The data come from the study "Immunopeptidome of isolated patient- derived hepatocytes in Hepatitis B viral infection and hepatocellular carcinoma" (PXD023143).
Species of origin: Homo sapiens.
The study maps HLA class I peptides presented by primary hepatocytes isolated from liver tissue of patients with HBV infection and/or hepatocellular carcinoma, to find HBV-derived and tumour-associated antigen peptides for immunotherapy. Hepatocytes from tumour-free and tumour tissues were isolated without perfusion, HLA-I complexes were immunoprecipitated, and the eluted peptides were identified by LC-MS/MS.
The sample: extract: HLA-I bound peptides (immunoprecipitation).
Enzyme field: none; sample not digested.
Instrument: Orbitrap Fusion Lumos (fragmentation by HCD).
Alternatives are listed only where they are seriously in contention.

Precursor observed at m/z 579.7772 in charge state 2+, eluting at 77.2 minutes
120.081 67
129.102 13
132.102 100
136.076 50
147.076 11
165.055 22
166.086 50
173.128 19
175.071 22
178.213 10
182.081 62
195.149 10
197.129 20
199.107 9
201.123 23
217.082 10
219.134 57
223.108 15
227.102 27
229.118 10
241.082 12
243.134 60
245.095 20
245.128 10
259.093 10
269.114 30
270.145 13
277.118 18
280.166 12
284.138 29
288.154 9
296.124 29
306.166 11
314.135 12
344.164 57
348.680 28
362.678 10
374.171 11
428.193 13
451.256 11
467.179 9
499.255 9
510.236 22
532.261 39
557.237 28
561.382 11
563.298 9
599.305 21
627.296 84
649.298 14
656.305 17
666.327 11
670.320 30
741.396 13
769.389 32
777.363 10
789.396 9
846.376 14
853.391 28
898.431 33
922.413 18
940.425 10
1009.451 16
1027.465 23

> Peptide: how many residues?
10 residues in total.

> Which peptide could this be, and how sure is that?
M[Oxidation]PVPWPESSL, probability 0.98

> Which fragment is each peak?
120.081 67 ?
129.102 13 ?
132.102 100 y1
136.076 50 ?
147.076 11 ?
165.055 22 ?
166.086 50 ?
173.128 19 ?
175.071 22 ?
178.213 10 ?
182.081 62 ?
195.149 10 ?
197.129 20 ?
199.107 9 ?
201.123 23 y2-H2O
217.082 10 ?
219.134 57 y2
223.108 15 ?
227.102 27 ?
229.118 10 ?
241.082 12 ?
243.134 60 ?
245.095 20 b2
245.128 10 ?
259.093 10 ?
269.114 30 ?
270.145 13 ?
277.118 18 ?
280.166 12 b3-CH4SO
284.138 29 ?
288.154 9 y3-H2O
296.124 29 int PES-H2O
306.166 11 y3
314.135 12 int PES
344.164 57 b3
348.680 28 ?
362.678 10 ?
374.171 11 ?
428.193 13 ?
451.256 11 ?
467.179 9 ?
499.255 9 ?
510.236 22 int PWPE
532.261 39 y5
557.237 28 ?
561.382 11 ?
563.298 9 b5-CH4SO
599.305 21 a5
627.296 84 b5
649.298 14 ?
656.305 17 ?
666.327 11 ?
670.320 30 ?
741.396 13 ?
769.389 32 ?
777.363 10 ?
789.396 9 b7-CH4SO
846.376 14 ?
853.391 28 b7
898.431 33 ?
922.413 18 b8-H2O
940.425 10 b8
1009.451 16 b9-H2O
1027.465 23 b9

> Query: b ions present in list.
b2, b3, b5, b7, b8 and b9.

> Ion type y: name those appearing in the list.
y1, y2, y3 and y5.